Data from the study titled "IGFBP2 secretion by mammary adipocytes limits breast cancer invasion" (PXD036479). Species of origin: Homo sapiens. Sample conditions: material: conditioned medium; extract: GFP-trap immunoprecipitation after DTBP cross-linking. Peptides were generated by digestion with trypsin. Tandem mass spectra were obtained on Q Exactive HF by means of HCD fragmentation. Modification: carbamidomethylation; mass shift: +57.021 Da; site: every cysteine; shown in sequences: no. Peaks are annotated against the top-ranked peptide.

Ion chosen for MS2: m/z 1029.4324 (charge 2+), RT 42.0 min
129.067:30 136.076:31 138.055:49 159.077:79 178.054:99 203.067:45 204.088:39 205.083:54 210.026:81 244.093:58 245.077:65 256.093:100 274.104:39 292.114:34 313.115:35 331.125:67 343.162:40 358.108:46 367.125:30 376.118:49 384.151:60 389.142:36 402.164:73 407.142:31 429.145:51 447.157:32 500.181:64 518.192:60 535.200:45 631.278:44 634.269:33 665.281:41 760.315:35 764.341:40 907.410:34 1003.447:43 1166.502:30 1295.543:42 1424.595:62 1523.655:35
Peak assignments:
205.083,y2 +AD
292.114,y3 +S
407.142,y4 +D
535.200,y6 +GA
634.269,y7 +V
907.410,y17^2+
245.077,b2 +ED
376.118,b3 +M
447.157,b4 +A
518.192,b5 +A
631.278,b6 +L
760.315,b7 +E
1003.447,b9 +KD
1166.502,b10 +Y
1295.543,b11 +E
1424.595,b12 +E
1523.655,b13 +V
274.104,y3-H2O
358.108,b3-H2O
429.145,b4-H2O
500.181,b5-H2O
129.067,internal GA
159.077,internal SA
203.067,internal DS
244.093,internal GAD
331.125,internal GADS
343.162,internal VGAD
136.076,immonium Y
Possible peptides:
1. EDMAALEKDYEEVGADSAD, very high, 99%
PTMs: none | Elemental formula: C84H128N20O38S | Calculated monoisotopic mass: 2056.8419 Da | Intensity explained: 65% | Bond coverage: 14 of 18 | Source protein: Tubulin alpha-1C chain (TUBA1C, Q9BQE3) | Position in protein: 423-441 | Organism: Homo sapiens | Observed mass: 2056.850 Da